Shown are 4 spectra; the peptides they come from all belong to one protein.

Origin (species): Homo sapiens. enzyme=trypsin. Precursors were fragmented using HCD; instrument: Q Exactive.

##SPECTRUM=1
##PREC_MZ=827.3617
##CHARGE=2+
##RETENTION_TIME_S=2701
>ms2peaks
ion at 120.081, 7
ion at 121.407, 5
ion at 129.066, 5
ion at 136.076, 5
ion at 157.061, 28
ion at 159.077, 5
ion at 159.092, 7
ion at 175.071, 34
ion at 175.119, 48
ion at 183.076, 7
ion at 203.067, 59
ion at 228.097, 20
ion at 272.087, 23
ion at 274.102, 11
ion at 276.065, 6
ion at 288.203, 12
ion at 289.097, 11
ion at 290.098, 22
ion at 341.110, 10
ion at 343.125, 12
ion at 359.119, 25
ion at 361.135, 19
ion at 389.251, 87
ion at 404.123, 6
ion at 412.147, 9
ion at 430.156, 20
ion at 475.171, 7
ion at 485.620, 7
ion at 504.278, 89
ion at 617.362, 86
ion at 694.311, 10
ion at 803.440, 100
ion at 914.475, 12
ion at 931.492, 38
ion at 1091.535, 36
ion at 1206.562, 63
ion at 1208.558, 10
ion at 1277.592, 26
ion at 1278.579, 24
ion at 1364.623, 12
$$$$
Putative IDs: {"SDSSADC[Carbamidomethyl]QWLDTLR": "99%"}
Fragment annotation: 803.440 is y(6) | 504.278 is y(4) | 389.251 is y(3) | 617.362 is y(5) | 1206.562 is y(9) | 203.067 is b(2) | 175.119 is y(1) | 931.492 is y(7) | 1091.535 is y(8) | 175.071 is a(2) | 1277.592 is y(10) | 359.119 is b(4)-H2O | 272.087 is b(3)-H2O | 290.098 is b(3) | 430.156 is b(5)-H2O | 361.135 is internal DSSA | 1364.623 is y(11) | 288.203 is y(2) | 914.475 is y(7)-NH3 | 289.097 is internal C[Carbamidomethyl]Q | 274.102 is internal SAD | 159.092 is imm W | 404.123 is internal DC[Carbamidomethyl]Q | 276.065 is internal DC[Carbamidomethyl] | 159.077 is internal SA

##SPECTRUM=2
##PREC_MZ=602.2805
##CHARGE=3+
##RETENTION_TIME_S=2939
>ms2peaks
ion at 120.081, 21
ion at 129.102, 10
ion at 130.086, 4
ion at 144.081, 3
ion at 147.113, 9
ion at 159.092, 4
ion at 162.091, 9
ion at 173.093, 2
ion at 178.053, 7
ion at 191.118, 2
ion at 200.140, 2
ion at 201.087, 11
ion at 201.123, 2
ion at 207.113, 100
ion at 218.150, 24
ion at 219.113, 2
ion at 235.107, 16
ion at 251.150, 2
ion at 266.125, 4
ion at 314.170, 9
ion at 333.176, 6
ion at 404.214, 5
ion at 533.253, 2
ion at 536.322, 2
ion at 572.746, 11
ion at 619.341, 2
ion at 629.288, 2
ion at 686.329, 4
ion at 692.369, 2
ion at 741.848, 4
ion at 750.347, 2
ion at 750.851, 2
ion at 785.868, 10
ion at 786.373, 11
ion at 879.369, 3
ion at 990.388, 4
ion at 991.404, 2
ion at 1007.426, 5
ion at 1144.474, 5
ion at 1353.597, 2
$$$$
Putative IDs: {"SFAELLHQC[Carbamidomethyl]WEADAK": "99%"}
Fragment annotation: 207.113 is a(2) | 218.150 is y(2) | 120.081 is imm F | 235.107 is b(2) | 786.373 is y(13)++ 13C | 201.087 is internal AE | 572.746 is y(9)++ | 785.868 is y(13)++ | 129.102 is y(1)-H2O | 314.170 is internal AEL | 147.113 is y(1) | 333.176 is y(3) | 1007.426 is y(8) | 1144.474 is y(9) | 404.214 is y(4) | 266.125 is internal HQ | 130.086 is y(1)-NH3 | 159.092 is imm W | 990.388 is y(8)-NH3 | 879.369 is y(7) | 629.288 is y(10)++ | 251.150 is internal LH | 200.140 is y(2)-H2O | 173.093 is internal AE-CO | 219.113 is internal FA | 750.851 is y(12)++ 13C | 750.347 is y(12)++ | 201.123 is y(2)-NH3 | 191.118 is internal FA-CO | 533.253 is y(5)

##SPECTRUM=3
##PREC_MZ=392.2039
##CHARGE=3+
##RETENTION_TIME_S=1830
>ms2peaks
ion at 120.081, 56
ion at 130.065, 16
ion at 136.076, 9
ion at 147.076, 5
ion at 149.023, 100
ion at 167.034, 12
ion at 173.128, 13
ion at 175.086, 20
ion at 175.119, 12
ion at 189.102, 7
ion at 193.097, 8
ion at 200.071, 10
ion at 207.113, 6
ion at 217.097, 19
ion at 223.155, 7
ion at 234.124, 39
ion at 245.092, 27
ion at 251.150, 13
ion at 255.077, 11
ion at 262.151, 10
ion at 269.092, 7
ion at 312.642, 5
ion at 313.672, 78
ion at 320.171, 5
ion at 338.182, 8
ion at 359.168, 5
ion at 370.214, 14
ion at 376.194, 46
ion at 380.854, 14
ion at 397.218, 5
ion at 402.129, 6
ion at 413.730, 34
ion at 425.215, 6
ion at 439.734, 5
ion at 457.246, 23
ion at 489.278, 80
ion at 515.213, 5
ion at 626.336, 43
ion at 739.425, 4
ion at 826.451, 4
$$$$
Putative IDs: {"NFSSLHLNSR": "99%"}
Fragment annotation: 489.278 is y(4) | 313.672 is y(5)++ | 120.081 is imm F | 376.194 is y(3) | 626.336 is y(5) | 234.124 is a(2) | 413.730 is y(7)++ | 245.092 is b(2)-NH3 | 457.246 is y(8)++ | 370.214 is y(6)++ | 251.150 is internal LH | 175.119 is y(1) | 262.151 is y(2) | 338.182 is internal SLH | 223.155 is internal LH-CO | 425.215 is internal SSLH | 359.168 is y(3)-NH3 | 320.171 is internal SLH-H2O | 826.451 is y(7) | 739.425 is y(6)

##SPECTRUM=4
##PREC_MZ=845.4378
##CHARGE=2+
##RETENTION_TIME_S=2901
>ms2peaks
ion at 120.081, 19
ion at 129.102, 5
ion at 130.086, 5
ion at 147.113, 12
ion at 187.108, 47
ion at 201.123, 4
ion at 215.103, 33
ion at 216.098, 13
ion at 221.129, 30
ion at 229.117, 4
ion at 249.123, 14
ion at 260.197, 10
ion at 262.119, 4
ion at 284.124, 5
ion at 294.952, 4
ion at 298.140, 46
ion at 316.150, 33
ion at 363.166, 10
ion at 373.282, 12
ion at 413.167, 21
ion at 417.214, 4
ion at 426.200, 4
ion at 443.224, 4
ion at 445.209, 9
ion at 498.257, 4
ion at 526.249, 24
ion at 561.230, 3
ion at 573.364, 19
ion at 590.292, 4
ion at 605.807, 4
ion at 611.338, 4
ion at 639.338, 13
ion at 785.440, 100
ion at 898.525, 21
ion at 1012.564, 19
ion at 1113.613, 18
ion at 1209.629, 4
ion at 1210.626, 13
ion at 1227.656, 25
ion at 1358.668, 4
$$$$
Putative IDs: {"DVTFNTNLPDAEILK": "99%"}
Fragment annotation: 785.440 is y(7) | 187.108 is a(2) | 298.140 is b(3)-H2O | 215.103 is b(2) | 316.150 is b(3) | 221.129 is internal TF-CO | 1227.656 is y(11) | 526.249 is internal PDAEI | 413.167 is internal PDAE | 898.525 is y(8) | 573.364 is y(5) | 120.081 is imm F | 1012.564 is y(9) | 1113.613 is y(10) | 249.123 is internal TF | 216.098 is internal NT | 1210.626 is y(11)-NH3 | 639.338 is internal PDAEIL | 373.282 is y(3) | 147.113 is y(1) | 363.166 is internal TFN | 260.197 is y(2) | 445.209 is b(4)-H2O | 284.124 is internal PDA | 130.086 is y(1)-NH3 | 129.102 is y(1)-H2O | 262.119 is internal FN | 201.123 is internal VT | 443.224 is internal NTNL

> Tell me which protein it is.
Mitogen-activated protein kinase kinase kinase 20 (MAP3K20, Q9NYL2).

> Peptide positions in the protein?
SFAELLHQCWEADAK (234-248), DVTFNTNLPDAEILK (475-489), SDSSADCQWLDTLR (565-578), NFSSLHLNSR (646-655).

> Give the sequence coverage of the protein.
Coverage 7% (54/800 residues).